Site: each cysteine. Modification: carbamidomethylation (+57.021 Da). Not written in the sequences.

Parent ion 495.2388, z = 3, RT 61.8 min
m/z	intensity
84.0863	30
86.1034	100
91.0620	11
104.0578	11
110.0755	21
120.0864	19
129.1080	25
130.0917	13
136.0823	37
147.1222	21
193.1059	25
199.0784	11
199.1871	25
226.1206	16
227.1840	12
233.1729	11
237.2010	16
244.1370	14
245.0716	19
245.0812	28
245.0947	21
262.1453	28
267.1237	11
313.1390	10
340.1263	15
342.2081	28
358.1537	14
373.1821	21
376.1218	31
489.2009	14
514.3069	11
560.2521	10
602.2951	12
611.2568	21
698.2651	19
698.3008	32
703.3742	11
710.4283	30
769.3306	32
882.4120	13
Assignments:
130.0917 y1-NH3
199.1871 a2
227.1840 b2
244.1370 y2-H2O
262.1453 y2
342.2081 b3
373.1821 y3-H2O
376.1218 internal DEM
489.2009 internal IDEM
602.2951 b5
611.2568 y5
698.3008 y6
769.3306 y7
882.4120 y8
Shortlist:
* LIDEMIASGYEDK - 0.99
Mods: none
Chemical formula: C64H102N14O24S
Calculated monoisotopic mass: 1482.6912 Da
Error: +2.3 ppm
Bond coverage: 7 of 12
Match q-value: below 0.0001
Source protein: Aconitate hydratase B (acnB, P56418)
Residues: 617-629
Order taken from the database: E4-M5, G9-E11, D12-K13

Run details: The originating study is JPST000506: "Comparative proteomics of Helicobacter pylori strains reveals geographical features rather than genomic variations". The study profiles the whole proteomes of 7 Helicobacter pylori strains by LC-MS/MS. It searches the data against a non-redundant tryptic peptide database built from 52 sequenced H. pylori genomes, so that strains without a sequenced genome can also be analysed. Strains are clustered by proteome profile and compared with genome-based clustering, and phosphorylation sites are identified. Sample details: organism: Helicobacter pylori. The protease here was trypsin.